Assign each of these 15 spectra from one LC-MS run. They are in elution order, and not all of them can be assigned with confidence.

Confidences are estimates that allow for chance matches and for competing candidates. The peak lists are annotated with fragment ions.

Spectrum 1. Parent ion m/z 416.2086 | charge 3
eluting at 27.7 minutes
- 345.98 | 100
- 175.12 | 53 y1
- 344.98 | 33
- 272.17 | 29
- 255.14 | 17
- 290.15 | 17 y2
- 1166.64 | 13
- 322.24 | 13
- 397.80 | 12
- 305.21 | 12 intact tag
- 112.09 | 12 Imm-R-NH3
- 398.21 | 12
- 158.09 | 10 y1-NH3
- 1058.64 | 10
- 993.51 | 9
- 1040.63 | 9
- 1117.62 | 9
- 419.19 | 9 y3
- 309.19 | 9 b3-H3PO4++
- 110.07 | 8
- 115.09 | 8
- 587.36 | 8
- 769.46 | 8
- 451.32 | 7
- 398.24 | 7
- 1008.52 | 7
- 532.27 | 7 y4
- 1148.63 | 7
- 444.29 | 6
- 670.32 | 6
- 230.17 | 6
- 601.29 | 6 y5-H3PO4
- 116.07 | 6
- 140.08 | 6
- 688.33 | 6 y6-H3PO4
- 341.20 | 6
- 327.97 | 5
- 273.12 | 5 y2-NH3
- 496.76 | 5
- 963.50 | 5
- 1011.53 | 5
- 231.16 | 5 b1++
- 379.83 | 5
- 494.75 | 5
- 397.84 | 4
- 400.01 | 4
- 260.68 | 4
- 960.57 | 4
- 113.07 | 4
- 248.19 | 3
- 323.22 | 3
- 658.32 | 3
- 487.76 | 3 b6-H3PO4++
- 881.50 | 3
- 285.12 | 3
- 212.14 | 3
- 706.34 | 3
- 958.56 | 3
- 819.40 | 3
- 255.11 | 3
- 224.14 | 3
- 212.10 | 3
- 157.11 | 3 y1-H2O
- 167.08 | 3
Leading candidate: (+304.21)-RSS(+79.97)LEDR [0.90]; (+304.21)-RS(+79.97)SLEDR [0.10]
Too few site-determining ions to place the modification firmly.

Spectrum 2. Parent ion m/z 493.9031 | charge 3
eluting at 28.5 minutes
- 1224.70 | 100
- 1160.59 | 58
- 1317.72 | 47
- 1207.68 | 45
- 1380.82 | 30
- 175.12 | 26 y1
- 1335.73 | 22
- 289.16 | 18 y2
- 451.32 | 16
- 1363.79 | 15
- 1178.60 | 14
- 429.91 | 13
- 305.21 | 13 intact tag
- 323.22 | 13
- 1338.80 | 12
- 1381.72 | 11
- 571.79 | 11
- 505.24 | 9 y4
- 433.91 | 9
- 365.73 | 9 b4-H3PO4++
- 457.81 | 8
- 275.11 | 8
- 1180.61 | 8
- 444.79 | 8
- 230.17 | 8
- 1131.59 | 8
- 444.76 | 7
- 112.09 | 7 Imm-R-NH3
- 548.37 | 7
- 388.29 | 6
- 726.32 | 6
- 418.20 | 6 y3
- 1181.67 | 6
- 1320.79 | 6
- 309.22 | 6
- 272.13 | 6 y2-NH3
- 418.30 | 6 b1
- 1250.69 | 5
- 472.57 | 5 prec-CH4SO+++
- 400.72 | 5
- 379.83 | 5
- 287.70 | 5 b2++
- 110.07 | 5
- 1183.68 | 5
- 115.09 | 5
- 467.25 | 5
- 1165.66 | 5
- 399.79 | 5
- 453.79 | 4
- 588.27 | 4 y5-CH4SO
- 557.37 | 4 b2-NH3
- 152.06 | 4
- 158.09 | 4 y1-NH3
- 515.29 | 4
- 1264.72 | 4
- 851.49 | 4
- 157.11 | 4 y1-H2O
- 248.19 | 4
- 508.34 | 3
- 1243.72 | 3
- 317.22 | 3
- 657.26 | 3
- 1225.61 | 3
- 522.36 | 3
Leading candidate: (+304.21)-LRSS(+79.97)M(+15.99)SENR [0.45]; (+304.21)-LRS(+79.97)SM(+15.99)SENR [0.45]
Too few site-determining ions to place the modification firmly.

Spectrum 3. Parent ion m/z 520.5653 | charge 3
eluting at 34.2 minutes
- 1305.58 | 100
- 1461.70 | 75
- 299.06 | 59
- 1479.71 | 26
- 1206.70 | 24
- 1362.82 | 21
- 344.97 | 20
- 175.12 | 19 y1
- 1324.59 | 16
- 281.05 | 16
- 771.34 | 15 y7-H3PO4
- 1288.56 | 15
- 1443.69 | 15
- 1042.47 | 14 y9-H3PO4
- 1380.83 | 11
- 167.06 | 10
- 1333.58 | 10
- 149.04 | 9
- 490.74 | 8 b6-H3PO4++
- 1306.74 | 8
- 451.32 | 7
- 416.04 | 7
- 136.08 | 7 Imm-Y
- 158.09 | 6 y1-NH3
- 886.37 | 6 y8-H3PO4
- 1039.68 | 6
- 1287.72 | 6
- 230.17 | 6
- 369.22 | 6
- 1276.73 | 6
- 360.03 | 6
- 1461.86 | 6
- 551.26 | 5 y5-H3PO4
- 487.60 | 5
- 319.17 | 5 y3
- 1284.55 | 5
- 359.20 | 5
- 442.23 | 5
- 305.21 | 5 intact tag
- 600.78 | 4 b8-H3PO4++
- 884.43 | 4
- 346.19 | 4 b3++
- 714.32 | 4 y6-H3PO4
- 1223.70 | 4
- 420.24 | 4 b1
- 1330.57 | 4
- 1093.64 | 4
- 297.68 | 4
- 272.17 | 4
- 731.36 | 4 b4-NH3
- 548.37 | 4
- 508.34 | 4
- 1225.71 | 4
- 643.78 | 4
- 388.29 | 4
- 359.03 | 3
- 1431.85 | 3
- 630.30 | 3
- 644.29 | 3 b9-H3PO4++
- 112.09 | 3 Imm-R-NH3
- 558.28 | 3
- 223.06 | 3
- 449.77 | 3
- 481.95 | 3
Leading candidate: (+304.21)-DRDGYS(+79.97)YGSR [0.99]

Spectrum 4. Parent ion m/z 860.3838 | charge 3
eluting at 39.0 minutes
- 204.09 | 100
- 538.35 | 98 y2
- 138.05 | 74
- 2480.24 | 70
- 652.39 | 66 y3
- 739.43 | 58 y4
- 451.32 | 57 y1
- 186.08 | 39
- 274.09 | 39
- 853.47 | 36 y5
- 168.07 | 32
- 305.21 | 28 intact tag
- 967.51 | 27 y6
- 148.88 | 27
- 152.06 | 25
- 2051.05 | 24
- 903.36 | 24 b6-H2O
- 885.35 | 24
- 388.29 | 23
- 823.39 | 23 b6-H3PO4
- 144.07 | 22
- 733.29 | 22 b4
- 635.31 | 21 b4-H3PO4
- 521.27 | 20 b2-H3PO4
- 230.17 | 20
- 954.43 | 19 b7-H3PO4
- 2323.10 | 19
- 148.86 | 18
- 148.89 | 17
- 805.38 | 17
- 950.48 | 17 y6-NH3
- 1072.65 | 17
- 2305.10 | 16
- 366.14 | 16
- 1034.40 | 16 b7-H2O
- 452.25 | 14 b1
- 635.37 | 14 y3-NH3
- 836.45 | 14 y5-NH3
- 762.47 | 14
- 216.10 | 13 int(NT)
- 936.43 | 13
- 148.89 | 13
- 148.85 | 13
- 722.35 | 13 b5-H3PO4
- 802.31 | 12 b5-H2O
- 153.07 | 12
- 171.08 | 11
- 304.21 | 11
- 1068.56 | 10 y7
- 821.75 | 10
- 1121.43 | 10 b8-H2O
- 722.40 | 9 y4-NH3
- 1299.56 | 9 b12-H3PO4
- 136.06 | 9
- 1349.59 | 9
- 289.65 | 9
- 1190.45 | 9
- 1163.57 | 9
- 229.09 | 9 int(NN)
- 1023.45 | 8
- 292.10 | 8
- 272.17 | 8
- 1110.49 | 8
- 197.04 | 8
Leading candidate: (+304.21)-M(+15.99)S(+79.97)GGSTMSSGGGNTNNSNSK(+304.21) [0.99]

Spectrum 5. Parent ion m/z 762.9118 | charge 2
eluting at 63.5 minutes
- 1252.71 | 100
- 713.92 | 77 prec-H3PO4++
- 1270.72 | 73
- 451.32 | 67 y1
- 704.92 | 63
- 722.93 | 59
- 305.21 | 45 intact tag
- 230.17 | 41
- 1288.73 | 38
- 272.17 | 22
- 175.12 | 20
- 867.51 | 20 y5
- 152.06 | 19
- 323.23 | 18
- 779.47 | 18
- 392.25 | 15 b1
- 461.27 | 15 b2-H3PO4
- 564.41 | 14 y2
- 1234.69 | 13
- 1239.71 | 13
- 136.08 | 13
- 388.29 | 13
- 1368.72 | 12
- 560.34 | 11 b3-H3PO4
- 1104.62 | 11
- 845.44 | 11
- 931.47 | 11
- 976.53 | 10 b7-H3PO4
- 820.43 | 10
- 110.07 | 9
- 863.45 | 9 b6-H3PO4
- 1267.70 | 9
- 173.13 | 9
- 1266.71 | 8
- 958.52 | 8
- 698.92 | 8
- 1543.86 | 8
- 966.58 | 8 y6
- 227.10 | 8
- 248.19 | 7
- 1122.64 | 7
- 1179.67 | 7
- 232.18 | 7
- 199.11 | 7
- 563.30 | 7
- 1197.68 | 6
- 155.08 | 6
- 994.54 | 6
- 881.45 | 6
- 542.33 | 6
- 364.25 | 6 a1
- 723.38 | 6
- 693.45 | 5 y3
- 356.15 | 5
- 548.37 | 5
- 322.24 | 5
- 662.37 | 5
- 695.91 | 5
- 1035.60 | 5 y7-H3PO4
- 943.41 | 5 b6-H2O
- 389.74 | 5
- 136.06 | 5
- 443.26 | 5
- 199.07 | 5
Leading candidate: (+304.21)-SS(+79.97)VSSEIK(+304.21) [0.99]

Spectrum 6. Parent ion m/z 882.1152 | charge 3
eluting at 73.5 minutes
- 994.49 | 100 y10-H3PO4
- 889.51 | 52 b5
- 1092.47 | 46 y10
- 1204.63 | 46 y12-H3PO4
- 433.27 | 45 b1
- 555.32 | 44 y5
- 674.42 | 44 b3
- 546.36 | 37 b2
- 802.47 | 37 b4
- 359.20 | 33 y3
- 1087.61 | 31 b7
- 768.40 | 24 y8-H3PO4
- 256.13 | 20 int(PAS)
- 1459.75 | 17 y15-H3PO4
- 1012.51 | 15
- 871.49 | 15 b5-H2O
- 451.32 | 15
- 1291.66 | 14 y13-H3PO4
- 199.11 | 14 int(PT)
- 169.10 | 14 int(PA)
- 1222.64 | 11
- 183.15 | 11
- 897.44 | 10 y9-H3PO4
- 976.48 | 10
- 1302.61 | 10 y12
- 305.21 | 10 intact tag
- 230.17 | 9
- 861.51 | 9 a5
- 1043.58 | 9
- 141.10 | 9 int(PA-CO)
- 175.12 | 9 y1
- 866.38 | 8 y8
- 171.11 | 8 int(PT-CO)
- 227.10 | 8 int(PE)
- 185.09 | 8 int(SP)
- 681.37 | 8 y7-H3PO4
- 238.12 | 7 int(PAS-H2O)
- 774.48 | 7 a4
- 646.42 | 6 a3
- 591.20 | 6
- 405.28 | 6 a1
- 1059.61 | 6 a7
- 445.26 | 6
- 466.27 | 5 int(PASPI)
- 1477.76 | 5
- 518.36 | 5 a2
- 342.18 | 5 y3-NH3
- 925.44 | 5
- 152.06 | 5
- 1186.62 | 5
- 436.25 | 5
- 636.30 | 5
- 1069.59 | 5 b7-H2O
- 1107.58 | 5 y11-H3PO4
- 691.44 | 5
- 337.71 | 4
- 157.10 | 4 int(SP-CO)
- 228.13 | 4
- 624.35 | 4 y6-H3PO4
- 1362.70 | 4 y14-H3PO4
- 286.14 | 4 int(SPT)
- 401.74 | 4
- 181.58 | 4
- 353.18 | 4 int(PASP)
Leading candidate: (+304.21)-QLQQSPTPASPIPESGS(+79.97)PVPSR [0.99]

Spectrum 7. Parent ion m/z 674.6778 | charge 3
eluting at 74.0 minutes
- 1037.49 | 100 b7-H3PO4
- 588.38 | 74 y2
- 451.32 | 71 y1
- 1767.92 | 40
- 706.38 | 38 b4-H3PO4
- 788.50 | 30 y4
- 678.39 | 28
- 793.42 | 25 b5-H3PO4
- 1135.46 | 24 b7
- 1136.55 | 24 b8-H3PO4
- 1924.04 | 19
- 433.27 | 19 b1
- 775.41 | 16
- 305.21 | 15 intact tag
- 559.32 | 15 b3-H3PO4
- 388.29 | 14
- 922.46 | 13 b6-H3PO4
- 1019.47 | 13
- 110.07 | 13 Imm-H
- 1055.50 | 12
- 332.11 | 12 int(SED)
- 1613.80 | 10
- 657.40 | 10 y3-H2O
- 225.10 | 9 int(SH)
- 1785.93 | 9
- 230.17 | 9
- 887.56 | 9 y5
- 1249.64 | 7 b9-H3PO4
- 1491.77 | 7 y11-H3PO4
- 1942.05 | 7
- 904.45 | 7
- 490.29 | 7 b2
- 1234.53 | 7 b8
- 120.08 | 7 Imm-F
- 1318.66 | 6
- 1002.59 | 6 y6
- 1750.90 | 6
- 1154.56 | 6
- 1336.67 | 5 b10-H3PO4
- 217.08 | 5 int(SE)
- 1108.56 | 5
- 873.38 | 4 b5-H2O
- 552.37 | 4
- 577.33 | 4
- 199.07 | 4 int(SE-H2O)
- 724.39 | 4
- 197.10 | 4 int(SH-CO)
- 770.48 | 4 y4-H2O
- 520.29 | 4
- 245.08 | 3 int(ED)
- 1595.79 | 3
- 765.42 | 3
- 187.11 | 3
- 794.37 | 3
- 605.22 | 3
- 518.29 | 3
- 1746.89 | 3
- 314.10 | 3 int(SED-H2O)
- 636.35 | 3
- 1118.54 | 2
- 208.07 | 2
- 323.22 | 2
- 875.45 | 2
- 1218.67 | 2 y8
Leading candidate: (+304.21)-QGS(+79.97)FSEDVISHK(+304.21) [0.55]; (+304.21)-QGSFS(+79.97)EDVISHK(+304.21) [0.45]
Too few site-determining ions to place the modification firmly.

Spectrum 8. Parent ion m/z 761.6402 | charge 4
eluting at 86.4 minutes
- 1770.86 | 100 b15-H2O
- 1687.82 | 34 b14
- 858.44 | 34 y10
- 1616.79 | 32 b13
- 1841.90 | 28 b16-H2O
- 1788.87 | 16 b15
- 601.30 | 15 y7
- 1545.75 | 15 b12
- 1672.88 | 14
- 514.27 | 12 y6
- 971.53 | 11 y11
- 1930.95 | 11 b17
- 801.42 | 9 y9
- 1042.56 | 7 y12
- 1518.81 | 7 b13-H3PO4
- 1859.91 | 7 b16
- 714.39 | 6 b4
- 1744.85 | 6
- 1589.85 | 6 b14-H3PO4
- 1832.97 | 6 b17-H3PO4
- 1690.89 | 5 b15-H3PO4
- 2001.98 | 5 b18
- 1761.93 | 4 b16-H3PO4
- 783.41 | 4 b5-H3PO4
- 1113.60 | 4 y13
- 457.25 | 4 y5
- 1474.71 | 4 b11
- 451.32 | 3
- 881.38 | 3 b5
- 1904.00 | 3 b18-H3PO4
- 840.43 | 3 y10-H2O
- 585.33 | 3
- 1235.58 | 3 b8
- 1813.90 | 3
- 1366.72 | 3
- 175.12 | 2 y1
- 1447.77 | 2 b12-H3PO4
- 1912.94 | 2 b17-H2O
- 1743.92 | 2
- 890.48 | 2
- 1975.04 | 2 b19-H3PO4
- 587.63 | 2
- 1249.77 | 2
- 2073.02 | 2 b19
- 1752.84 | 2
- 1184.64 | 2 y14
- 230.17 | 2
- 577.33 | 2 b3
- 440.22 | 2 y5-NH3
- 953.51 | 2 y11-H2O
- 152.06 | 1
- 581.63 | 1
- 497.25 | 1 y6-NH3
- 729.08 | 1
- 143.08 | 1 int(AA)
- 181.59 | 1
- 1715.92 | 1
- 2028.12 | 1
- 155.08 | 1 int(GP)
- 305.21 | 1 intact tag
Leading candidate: (+304.21)-GSQHS(+79.97)PTRPAAAAATAAAALGSLSGPGGAR [0.98]

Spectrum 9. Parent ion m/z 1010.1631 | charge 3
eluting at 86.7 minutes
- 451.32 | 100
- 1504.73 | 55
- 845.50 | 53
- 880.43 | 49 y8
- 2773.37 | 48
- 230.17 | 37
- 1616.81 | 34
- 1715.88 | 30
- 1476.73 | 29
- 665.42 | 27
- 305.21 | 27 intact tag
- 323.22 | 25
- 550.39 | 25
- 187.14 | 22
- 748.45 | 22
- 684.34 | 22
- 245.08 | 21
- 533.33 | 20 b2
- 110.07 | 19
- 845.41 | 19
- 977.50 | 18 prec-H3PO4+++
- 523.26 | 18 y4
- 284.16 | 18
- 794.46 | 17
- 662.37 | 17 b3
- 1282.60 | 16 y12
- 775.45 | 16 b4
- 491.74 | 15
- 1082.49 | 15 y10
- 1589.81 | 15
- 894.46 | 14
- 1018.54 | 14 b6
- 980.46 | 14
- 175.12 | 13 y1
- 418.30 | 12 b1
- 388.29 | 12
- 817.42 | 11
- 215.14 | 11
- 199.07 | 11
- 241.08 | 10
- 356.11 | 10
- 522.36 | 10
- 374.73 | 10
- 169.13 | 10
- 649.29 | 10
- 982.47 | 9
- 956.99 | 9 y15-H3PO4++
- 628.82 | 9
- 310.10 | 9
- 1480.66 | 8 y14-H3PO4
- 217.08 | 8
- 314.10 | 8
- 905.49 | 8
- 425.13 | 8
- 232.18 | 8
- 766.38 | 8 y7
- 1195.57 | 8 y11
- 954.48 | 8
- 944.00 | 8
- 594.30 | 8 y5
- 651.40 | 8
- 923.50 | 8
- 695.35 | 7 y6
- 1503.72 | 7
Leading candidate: (+304.21)-LDELQDK(+304.21)S(+79.97)ESLSDNATAFSNR [0.95]; (+304.21)-LDELQDK(+304.21)SES(+79.97)LSDNATAFSNR [0.05]
Too few site-determining ions to place the modification firmly.

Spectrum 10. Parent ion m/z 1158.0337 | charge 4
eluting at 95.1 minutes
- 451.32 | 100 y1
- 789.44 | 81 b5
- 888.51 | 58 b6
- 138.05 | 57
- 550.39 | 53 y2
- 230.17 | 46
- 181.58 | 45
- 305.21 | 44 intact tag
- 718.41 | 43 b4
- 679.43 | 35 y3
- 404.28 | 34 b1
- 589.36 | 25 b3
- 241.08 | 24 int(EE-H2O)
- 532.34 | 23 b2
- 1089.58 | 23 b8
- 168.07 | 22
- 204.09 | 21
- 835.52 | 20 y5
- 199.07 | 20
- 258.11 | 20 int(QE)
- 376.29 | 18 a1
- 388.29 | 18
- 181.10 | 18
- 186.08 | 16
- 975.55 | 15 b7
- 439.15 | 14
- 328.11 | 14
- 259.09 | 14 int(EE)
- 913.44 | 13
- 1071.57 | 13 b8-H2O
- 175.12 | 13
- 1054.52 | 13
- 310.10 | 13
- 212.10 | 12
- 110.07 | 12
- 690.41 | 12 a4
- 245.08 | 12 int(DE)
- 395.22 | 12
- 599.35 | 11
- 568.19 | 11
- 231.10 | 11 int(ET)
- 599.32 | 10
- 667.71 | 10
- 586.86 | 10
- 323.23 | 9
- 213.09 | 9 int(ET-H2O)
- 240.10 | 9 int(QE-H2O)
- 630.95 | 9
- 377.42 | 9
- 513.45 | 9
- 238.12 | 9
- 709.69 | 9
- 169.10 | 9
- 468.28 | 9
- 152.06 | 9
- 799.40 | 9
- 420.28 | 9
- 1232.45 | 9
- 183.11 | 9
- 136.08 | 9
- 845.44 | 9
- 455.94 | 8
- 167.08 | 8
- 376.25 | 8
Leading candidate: (+304.21)-VQGEAVSNIQENTQT(+79.97)PTVQEES(+79.97)EEEEVDETGVEVK(+304.21) [0.20]; (+304.21)-VQGEAVSNIQENTQT(+79.97)PTVQEESEEEEVDET(+79.97)GVEVK(+304.21) [0.15]; (+304.21)-VQGEAVSNIQENT(+79.97)QT(+79.97)PTVQEESEEEEVDETGVEVK(+304.21) [0.15]; (+304.21)-VQGEAVSNIQENTQT(+79.97)PT(+79.97)VQEESEEEEVDETGVEVK(+304.21) [0.10]; anything else [0.40]
Too few site-determining ions to place the modification firmly.

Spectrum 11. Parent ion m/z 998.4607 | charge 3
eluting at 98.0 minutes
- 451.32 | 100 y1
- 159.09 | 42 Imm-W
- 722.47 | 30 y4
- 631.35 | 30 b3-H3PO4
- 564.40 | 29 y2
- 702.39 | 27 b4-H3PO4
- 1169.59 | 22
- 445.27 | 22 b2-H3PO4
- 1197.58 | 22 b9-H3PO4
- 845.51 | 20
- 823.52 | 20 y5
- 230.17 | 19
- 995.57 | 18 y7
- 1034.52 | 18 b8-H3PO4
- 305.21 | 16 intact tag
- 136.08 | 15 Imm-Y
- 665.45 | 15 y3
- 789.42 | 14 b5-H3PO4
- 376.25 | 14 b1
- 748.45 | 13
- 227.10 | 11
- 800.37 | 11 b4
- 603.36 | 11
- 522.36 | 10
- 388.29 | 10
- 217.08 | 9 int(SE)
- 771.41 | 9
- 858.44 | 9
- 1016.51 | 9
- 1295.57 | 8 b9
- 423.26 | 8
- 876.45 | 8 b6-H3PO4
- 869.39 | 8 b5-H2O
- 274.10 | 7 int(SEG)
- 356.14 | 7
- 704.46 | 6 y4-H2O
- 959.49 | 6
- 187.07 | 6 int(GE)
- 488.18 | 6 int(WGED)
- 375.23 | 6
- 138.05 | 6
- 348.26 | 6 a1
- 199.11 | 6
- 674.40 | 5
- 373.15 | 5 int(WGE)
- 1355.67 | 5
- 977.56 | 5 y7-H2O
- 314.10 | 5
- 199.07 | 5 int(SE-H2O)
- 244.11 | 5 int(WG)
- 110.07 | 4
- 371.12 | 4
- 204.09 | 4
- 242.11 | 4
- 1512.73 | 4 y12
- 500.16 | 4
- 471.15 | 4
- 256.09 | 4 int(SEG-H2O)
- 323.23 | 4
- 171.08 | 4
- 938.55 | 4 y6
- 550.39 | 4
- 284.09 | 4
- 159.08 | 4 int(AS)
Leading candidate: (+304.21)-AS(+79.97)WASSTGYWGEDSEGDTGTIK(+304.21) [0.99]

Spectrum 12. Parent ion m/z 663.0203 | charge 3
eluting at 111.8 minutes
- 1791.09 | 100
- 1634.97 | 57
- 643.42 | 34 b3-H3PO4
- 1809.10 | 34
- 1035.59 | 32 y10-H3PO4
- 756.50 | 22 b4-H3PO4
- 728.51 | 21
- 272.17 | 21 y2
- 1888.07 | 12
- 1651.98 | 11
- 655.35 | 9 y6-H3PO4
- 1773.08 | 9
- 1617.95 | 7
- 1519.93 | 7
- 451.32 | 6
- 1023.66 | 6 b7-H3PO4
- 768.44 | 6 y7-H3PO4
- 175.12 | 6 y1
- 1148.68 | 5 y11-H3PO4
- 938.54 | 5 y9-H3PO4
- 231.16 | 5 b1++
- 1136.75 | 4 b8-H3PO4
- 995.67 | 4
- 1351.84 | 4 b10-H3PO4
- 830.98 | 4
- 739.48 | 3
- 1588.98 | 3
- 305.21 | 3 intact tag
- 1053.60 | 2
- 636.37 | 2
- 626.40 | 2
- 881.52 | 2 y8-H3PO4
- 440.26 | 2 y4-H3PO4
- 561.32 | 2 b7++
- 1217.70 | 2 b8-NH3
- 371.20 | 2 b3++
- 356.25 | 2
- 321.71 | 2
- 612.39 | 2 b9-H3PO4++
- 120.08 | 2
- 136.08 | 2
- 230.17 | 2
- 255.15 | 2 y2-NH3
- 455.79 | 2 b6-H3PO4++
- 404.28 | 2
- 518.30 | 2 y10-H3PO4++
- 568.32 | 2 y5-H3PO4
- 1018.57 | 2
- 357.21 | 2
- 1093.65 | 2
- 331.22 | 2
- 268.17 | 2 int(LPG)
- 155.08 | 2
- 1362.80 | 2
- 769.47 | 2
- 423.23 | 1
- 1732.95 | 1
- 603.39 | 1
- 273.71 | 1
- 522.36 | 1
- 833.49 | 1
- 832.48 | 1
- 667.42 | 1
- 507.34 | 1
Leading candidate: (+304.21)-RLS(+79.97)LPGLLSQVS(+79.97)PR [0.99]

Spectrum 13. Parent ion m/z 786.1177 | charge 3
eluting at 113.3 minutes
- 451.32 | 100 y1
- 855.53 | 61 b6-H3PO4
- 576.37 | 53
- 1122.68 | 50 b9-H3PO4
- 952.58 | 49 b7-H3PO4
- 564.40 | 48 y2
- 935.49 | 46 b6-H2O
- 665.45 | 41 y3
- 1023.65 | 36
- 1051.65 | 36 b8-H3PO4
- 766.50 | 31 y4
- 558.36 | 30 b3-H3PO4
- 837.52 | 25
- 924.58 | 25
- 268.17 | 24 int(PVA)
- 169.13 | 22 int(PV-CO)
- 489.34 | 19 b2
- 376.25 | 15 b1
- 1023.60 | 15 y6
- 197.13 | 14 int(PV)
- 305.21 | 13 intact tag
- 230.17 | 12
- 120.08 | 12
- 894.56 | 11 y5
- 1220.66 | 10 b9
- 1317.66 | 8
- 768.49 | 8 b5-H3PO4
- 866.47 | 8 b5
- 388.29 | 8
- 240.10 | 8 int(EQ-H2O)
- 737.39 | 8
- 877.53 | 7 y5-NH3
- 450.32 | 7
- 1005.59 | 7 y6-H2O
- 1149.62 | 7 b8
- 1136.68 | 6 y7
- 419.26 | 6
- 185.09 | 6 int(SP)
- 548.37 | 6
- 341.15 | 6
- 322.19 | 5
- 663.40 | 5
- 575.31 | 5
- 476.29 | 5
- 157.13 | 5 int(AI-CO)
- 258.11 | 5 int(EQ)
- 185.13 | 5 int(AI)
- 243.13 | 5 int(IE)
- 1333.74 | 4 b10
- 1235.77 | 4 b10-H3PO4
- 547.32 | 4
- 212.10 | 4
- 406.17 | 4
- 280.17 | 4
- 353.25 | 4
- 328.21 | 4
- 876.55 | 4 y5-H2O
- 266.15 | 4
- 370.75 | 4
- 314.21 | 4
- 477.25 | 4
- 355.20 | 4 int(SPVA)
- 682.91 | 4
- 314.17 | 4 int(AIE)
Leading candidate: (+304.21)-ALS(+79.97)PLSPVAIEQTTLK(+304.21) [0.98]

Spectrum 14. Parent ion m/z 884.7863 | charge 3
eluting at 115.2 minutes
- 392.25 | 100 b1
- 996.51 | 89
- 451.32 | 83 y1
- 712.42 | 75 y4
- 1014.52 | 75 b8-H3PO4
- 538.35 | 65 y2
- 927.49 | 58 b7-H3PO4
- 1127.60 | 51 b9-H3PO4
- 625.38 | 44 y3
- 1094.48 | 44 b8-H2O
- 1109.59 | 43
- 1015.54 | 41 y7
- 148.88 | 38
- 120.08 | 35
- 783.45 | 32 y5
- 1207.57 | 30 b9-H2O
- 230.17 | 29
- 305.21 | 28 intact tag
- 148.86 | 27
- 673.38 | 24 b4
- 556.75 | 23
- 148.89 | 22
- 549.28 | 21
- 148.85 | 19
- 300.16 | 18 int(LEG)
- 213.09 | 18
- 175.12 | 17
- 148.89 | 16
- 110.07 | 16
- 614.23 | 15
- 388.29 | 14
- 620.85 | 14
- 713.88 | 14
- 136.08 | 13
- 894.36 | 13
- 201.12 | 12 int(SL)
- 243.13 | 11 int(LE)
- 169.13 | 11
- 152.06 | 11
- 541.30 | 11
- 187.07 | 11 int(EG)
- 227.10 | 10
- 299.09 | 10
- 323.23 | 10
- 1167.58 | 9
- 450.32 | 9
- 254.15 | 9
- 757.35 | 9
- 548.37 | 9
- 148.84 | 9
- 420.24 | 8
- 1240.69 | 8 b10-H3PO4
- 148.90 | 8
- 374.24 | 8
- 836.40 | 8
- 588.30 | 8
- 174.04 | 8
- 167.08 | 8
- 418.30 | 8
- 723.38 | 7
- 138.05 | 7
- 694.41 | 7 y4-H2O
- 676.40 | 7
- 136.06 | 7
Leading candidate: (+304.21)-SPPSGS(+79.97)QSLLEGIMTASSSK(+304.21) [0.95]

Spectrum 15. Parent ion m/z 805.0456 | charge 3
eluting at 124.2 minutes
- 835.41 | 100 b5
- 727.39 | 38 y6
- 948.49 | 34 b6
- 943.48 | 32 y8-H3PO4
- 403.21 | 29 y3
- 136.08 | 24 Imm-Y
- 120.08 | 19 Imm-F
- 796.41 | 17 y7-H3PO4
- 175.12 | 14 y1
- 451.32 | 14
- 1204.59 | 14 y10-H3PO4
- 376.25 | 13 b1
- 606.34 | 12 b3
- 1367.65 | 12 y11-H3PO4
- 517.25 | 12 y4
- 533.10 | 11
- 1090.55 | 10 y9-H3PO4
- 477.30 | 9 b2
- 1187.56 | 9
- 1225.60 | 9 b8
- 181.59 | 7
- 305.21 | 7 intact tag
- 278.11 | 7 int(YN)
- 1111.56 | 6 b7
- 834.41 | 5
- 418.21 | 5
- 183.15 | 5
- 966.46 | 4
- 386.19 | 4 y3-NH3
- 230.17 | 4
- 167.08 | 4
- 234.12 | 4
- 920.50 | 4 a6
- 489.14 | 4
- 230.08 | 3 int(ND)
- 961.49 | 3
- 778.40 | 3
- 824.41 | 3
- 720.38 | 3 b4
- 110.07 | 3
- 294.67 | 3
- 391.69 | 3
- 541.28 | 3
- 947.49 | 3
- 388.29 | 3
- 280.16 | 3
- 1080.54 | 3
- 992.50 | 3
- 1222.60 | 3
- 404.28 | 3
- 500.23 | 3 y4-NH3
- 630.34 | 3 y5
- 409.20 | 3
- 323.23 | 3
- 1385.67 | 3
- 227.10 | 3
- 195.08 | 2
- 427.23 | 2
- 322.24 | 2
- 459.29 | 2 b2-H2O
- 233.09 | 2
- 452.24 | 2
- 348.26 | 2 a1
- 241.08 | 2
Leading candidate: (+304.21)-ATENDIYNFFS(+79.97)PLNPMR [0.99]

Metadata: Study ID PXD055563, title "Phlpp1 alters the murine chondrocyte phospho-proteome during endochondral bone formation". Derived from Mus musculus. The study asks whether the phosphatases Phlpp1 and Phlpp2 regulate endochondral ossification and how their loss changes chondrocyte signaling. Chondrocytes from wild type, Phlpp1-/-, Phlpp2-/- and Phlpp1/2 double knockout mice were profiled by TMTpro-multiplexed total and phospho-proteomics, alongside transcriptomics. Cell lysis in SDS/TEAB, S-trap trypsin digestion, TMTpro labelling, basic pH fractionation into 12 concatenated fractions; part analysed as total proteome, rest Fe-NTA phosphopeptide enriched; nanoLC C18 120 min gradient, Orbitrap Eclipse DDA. Conditions of this sample: material: chondrocytes; extract: phosphopeptide enriched (Fe-NTA); fraction: 05. Cleavage enzyme: trypsin.